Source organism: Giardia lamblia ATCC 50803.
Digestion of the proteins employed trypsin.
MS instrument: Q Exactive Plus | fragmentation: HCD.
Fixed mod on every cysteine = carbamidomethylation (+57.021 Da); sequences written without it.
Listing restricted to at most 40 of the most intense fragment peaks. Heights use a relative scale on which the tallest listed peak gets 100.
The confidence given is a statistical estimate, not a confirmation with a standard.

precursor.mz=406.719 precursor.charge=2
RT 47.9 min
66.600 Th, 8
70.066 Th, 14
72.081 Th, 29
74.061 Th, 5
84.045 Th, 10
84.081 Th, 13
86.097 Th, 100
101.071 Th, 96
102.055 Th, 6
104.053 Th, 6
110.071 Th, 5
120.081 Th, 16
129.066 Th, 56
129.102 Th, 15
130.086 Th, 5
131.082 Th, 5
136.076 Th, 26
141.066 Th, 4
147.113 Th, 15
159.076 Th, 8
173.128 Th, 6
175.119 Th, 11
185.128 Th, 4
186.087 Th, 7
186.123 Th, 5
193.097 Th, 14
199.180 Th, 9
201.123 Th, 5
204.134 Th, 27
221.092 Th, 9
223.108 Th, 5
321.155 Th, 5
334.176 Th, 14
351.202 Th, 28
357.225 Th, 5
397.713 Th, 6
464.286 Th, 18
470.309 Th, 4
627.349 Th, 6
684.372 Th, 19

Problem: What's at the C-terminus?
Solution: Lysine (K)

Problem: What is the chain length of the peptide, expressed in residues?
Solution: Number of residues: 8.

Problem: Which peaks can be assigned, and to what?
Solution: K-NH3 immonium 84.081, L/I immonium 86.097, a2 101.071, F immonium 120.081, b2 129.066, y1-H2O 129.102, y1-NH3 130.086, Y immonium 136.076, y1 147.113, b3 186.087, y2-H2O 186.123, internal GY-CO 193.097, y2 204.134, internal GY 221.092, y3-NH3 334.176, y3 351.202, precursor-H2O^2+ 397.713, y4 464.286, y5 627.349, y6 684.372

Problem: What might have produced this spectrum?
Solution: GAGYLFGK (confidence 99%)

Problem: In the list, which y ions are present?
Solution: y1, y2, y3, y4, y5 and y6.

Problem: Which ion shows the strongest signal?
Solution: m/z 86.097 is labelled L/I immonium, which refers to the immonium ion of leucine or isoleucine.

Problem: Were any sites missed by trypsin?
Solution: None.